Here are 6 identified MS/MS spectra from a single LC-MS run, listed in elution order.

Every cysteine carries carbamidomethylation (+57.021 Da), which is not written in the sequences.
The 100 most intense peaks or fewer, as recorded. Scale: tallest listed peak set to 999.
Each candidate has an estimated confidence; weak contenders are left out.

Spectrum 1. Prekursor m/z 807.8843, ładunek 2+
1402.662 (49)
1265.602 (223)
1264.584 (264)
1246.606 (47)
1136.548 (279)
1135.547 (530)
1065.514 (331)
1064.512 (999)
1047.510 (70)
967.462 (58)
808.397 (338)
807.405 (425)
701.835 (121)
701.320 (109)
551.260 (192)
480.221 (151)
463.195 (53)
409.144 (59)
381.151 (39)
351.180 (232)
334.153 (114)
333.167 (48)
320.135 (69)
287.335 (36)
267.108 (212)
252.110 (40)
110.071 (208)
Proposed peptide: VNHEAPSSYNLNNR
Confidence: 90%
PTMs: none
Backbone bonds with an ion: 5 of 13
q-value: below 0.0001
Order not shown by the fragments: V1-N2, S7-R14
What each peak is: y(9) = 1064.512; y(10) = 1135.547; y(9) isotope = 1065.514; y(10) isotope = 1136.548; y(11) = 1264.584; b(3) = 351.180; int(HE) = 267.108; imm. H = 110.071; b(5) = 551.260; b(4) = 480.221; b(3)-NH3 = 334.153; y(12)++ = 701.320; y(8) = 967.462; b(4)-NH3 = 463.195; b(3)-H2O = 333.167; int(NH) = 252.110; int(NHE) = 381.151

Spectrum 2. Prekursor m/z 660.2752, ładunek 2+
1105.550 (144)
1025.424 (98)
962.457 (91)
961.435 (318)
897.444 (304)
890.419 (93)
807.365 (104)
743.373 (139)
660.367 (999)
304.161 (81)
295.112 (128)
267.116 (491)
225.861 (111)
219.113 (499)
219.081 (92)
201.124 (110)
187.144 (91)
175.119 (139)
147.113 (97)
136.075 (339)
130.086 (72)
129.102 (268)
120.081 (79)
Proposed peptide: YMAM[Oxidation]M[Oxidation]DLQER
Confidence: 90%
PTMs: oxidation on M4 and oxidation on M5
Backbone bonds with an ion: 4 of 9
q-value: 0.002
Order not shown by the fragments: Y1-M2, A3-M4, M5-Q8
What each peak is: a(2) = 267.116; imm. Y = 136.075; y(8)-CH4SO = 961.435; y(1) = 175.119; b(2) = 295.112; y(6) = 807.365; y(8) = 1025.424; y(2) = 304.161

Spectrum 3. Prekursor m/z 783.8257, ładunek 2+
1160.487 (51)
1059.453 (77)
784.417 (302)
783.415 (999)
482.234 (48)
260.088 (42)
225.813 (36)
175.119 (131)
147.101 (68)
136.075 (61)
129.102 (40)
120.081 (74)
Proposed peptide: DGSFTGNQDYSYGR
Confidence: 90%
PTMs: none
Backbone bonds with an ion: 5 of 13
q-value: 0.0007
Order not shown by the fragments: D1-S3, G6-Y10, S11-G13
What each peak is: y(1) = 175.119; y(9) = 1059.453; imm. F = 120.081; imm. Y = 136.075; y(10) = 1160.487; y(4) = 482.234; b(3) = 260.088

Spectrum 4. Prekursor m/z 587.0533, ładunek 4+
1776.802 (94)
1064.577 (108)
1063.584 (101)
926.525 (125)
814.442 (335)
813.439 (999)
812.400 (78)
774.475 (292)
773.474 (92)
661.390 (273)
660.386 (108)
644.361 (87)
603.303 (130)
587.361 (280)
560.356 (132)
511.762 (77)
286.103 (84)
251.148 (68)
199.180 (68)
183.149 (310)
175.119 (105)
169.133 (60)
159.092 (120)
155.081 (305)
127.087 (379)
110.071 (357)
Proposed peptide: GPENPINLNWFHLPIAYHGR
Confidence: 90%
PTMs: none
Backbone bonds with an ion: 6 of 19
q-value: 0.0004
Order not shown by the fragments: G1-P2, E3-F11, P14-I15, A16-G19
What each peak is: y(7) = 813.439; a(2) = 127.087; imm. H = 110.071; y(7) isotope = 814.442; b(2) = 155.081; y(5) = 603.303; y(8) = 926.525; imm. W = 159.092; y(1) = 175.119; y(9) = 1063.584

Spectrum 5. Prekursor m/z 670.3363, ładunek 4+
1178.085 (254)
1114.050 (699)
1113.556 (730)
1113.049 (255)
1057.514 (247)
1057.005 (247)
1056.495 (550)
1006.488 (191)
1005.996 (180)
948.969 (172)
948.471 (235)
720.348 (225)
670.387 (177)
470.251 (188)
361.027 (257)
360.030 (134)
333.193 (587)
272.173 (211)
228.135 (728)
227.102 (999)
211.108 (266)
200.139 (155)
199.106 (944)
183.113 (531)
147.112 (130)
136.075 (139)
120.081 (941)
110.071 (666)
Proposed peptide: INPELTDTAIRDELETFSYHWK
Confidence: 90%
PTMs: none
Backbone bonds with an ion: 7 of 21
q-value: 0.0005
Order not shown by the fragments: I1-N2, P3-E4, L5-D7, T8-F17, S18-Y19
What each peak is: int(PE) = 227.102; int(PE-CO) = 199.106; imm. F = 120.081; b(2) = 228.135; imm. H = 110.071; y(2) = 333.193; b(2)-NH3 = 211.108; y(18)++ = 1113.049; y(15)++ = 948.471; y(5) = 720.348; y(3) = 470.251; y(15)++ isotope = 948.969; a(2) = 200.139; imm. Y = 136.075; y(1) = 147.112

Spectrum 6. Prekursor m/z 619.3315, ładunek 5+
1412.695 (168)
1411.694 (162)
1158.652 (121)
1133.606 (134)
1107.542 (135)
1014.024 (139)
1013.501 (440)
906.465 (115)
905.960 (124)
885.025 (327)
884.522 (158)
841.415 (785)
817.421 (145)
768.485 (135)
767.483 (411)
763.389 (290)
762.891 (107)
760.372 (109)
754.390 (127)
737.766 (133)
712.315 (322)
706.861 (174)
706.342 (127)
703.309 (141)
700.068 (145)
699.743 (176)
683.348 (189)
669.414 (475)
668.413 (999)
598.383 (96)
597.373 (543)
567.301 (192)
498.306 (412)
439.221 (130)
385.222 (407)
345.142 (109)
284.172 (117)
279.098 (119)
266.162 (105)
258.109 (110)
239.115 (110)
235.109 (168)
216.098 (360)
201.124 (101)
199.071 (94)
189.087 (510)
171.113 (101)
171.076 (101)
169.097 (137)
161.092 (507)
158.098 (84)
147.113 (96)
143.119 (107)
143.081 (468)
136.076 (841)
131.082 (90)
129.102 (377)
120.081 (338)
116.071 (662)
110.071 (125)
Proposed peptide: STSQEGVLPEKEHQLTGIYDLVAVLTHK
Confidence: 90%
PTMs: none
Backbone bonds with an ion: 9 of 27
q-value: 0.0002
Order not shown by the fragments: S1-T2, S3-I18, Y19-L21
What each peak is: y(6) = 668.413; imm. Y = 136.076; y(5) = 597.373; b(2) = 189.087; a(2) = 161.092; y(6) isotope = 669.414; y(4) = 498.306; y(7) = 767.483; y(3) = 385.222; y(1)-H2O = 129.102; y(7) isotope = 768.485; imm. H = 110.071; y(10) = 1158.652; y(2) = 284.172; b(3)-H2O = 258.109; int(SQE) = 345.142; y(2)-H2O = 266.162; b(2)-H2O = 171.076; y(1) = 147.113

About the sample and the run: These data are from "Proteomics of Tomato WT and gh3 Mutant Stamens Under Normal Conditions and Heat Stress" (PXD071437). Sample species: Solanum lycopersicum. Recorded for this sample: strain: Micro-Tom; material: stamens from 10 mm floral buds. Digestion was done with trypsin. Instrument: Q Exactive.